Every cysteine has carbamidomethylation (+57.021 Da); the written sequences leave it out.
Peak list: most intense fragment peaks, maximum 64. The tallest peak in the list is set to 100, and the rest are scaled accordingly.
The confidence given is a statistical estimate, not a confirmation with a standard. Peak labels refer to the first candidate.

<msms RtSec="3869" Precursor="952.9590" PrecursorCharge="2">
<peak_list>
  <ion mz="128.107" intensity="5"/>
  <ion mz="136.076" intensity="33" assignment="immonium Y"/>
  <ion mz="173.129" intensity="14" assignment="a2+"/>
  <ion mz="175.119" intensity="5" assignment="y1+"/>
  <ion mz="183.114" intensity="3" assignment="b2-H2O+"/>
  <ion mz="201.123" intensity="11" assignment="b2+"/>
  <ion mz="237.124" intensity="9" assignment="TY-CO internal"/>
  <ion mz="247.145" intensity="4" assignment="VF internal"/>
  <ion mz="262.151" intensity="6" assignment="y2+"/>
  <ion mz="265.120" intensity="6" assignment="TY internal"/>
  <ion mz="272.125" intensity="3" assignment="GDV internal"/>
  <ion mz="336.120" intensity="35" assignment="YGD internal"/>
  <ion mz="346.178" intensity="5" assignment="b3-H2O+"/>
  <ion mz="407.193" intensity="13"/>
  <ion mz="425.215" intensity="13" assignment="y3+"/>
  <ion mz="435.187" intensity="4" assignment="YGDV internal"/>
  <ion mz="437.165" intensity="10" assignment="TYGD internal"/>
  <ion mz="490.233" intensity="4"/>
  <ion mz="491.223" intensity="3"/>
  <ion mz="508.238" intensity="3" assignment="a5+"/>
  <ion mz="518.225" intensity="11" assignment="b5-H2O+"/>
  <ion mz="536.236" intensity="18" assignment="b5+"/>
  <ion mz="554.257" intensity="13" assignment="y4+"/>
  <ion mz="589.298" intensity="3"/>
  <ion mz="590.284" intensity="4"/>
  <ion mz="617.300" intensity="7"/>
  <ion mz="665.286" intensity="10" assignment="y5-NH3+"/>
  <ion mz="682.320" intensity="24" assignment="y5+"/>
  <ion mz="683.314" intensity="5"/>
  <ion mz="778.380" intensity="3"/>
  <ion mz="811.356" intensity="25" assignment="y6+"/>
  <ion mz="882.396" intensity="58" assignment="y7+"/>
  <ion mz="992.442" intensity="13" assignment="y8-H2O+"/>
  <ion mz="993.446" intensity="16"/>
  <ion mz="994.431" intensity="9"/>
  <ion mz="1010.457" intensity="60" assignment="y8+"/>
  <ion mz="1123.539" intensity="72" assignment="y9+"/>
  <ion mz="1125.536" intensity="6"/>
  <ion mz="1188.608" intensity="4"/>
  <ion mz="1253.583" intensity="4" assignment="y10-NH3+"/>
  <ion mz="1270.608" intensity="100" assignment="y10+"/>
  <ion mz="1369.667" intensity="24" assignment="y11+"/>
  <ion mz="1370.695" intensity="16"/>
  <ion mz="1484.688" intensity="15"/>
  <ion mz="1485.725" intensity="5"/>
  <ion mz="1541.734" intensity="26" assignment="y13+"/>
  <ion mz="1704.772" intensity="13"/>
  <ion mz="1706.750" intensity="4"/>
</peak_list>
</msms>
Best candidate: VTYGDVFLQAEQEYSR
Confidence: confident
Other contenders: none found
PTMs: none; Error: +4.3 ppm; Backbone bonds with an ion: 13 of 15; Organism: Brucella abortus; Neutral mass: 1903.903 Da

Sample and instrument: The biological material was derived from Brucella abortus. Recorded for this sample: strain: 104-M; material: cells. Peptides were generated by digestion with trypsin. Instrument: Q Exactive.